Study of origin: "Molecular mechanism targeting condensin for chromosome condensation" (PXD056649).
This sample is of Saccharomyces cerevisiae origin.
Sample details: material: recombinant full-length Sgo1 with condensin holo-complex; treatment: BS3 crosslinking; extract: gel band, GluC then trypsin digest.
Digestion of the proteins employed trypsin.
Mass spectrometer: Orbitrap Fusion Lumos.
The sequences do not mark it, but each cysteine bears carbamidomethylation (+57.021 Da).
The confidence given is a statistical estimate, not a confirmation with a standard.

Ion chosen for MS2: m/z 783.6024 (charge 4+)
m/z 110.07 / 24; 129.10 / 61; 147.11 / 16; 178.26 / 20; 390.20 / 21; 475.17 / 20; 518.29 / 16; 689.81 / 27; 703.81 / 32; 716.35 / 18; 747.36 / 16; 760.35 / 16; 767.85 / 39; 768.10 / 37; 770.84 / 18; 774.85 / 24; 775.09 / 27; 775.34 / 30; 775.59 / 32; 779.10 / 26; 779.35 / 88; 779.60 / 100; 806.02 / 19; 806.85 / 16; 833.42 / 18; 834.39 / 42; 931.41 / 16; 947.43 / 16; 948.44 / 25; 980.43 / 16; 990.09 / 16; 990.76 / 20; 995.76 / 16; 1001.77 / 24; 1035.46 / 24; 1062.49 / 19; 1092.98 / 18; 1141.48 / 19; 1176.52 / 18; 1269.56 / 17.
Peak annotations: [(110.07, "imm(H)"), (129.10, "y1-H2O"), (147.11, "y1"), (390.20, "y3"), (475.17, "TEDE internal"), (518.29, "y4"), (703.81, "b12++"), (716.35, "b6"), (747.36, "y6"), (760.35, "b13++"), (774.85, "y14-CH4SO++"), (779.10, "prec-H2O++++"), (779.35, "prec-NH3++++"), (779.60, "prec-NH3++++ M+1"), (806.02, "y21+++"), (806.85, "y14++"), (834.39, "y7"), (931.41, "y8-NH3"), (948.44, "y8"), (995.76, "b26+++"), (1001.77, "y26+++"), (1035.46, "b18++"), (1062.49, "y9"), (1176.52, "y10"), (1269.56, "b11")]
Peptide call: KTEDEIHEDTAHLM(+15.99)TTSNNNSNN(+0.98)KNEK (more likely than not) / KTEDEIHEDTAHLM(+15.99)TTSNNNSN(+0.98)NKNEK (less likely)
From protein: Shugoshin (SGO1, Q08490)
Protein positions: 449-475
Measured neutral mass: 3130.380 Da